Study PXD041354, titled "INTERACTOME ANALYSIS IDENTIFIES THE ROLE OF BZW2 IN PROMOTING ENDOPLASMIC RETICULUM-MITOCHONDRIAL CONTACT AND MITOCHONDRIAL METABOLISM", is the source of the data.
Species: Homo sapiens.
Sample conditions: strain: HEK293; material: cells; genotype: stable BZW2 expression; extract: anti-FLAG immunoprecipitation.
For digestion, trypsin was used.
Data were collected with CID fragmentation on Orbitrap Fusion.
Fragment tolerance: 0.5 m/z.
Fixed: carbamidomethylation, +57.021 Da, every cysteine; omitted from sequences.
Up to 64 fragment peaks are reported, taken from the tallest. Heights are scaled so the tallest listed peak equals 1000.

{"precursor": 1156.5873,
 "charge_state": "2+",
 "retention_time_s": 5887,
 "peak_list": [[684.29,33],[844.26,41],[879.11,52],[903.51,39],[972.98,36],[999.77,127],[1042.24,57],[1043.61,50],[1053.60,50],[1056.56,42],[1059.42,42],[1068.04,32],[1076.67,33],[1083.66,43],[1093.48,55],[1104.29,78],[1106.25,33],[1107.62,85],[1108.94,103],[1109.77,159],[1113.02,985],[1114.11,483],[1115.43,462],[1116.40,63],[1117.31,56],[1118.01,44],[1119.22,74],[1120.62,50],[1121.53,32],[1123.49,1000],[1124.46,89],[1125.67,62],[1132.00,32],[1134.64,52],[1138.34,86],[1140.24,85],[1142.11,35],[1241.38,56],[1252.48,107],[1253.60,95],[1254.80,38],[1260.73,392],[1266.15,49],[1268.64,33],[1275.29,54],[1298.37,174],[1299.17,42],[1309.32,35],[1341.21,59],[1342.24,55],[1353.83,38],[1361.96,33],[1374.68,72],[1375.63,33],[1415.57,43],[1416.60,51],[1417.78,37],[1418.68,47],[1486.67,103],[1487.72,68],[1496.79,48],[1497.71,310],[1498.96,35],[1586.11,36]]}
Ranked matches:
- SINPDEAVAYGAAVQAAILMGDK[+8.0142] (confidence 98%)
Modified residues: a heavy SILAC label on K23; Molecular formula: C94[13C]6H162N24[15N]2O34S; Calculated mass: 2311.1609 Da; Precursor mass error: -0.4 ppm; Explained intensity: 25%; Backbone bonds with an ion: 6 of 22; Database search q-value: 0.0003; Observed mass: 2311.160 Da; Order taken from the database: I2-N3, P4-A9, G11-A13, V14-A17, I18-K23
Explained peaks: 684.29 y6, 999.77 y20^2, 1042.24 b10-H2O, 1053.60 y10, 1107.62 y11-NH3, 1113.02 y22^2, 1241.38 b13-H2O, 1252.48 y13, 1253.60 y13 isotope, 1415.57 y14, 1486.67 y15 or b15